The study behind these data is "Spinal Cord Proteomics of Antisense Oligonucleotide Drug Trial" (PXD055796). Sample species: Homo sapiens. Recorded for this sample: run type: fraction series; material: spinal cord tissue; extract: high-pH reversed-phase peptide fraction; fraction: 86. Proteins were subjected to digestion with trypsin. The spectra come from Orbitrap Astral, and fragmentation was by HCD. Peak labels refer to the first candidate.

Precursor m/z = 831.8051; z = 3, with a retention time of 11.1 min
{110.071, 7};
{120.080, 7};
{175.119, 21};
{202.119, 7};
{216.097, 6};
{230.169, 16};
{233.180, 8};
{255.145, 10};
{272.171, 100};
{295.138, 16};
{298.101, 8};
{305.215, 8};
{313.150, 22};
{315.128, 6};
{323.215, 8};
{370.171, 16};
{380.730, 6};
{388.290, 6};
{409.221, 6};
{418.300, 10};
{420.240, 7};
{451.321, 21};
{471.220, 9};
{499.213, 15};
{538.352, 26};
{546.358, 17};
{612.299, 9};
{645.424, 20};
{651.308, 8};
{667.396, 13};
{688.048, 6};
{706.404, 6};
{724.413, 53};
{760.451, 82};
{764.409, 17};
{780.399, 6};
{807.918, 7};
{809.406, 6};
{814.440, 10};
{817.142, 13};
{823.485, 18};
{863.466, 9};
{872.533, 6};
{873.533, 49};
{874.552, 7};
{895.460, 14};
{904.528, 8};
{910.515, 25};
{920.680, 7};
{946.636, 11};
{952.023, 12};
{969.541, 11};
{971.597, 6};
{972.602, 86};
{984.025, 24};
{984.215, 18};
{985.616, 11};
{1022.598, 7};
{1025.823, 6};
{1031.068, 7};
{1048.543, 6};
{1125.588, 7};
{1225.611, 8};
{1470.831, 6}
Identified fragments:
451.321  y1 +K(+304.21)
538.352  y2 +S
667.396  y3 +E
724.413  y4 +G
823.485  y5 +V
910.515  y6 +S
418.300  b1 +(+304.21)-L
546.358  b2 +Q
645.424  b3 +V
760.451  b4 +D
873.533  b5 +I
972.602  b6 +V
1470.831  b11
706.404  y4-18
216.097  internal SQ
295.138  internal PSQ-18
313.150  internal PSQ
315.128  internal QGE
370.171  internal PSQG
499.213  internal PSQGE
612.299  internal PSQGEI
305.215  whole tag
Proposed peptides:
1. (+304.21)-LQVDIVPSQGEISVGESK(+304.21) (very high)
PTMs: a TMTpro tag on the N-terminus and a TMTpro tag on K18
Molecular formula: C97[13C]14H187N23[15N]4O36
Calculated mass: 2492.3983 Da
Mass error: -1.9 ppm
Cleavages seen: 13 of 17
Protein: Neural cell adhesion molecule 1 (NCAM1, P13591)
Protein positions: 20-37
Precursor neutral mass: 2492.393 Da